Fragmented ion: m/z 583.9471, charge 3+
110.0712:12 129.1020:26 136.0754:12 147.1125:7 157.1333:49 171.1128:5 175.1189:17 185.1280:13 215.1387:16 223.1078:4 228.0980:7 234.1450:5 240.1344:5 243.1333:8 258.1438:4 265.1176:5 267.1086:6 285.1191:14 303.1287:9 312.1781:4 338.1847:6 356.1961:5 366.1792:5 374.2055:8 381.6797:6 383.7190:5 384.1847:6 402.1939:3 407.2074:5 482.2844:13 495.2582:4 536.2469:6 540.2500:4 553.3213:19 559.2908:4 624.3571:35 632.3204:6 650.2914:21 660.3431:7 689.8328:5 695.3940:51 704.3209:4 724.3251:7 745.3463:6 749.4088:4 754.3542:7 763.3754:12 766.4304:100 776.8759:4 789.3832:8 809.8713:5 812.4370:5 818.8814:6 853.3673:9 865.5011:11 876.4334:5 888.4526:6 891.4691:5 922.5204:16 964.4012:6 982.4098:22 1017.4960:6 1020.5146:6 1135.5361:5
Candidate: LEEDKDEKINEMTR
Posterior probability: 0.99
Molecular formula: C71H120N20O29S | Monoisotopic mass: 1748.8251 Da | Intensity explained: 19% | Bond coverage: 12 of 13 | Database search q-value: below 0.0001 | Species: Mus musculus | Neutral mass: 1748.819 Da | Order not fixed by the main ion series: M12-T13
Peak annotations: 175.12 y1; 215.14 a2; 243.13 b2; 407.21 y3; 536.25 y4; 632.32 y10++; 650.29 y5; 689.83 y11++; 745.35 y12-H2O++; 754.35 y12++; 763.38 y6; 809.87 y13-H2O++; 818.88 y13++; 891.47 y7; 1020.51 y8; 1135.54 y9
Another precursor seems to contribute: GSTGVAAAAGLHR (2+, m/z 584.31): 303.13 b4; 312.18 y2; 482.28 y4; 553.32 y5; 624.36 y6; 695.39 y7; 766.43 y8; 865.50 y9; 922.52 y10

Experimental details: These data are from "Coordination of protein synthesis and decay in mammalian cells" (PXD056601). The biological source of the sample is Mus musculus. The digest was prepared with trypsin. Measured on Orbitrap Exploris 480 (HCD).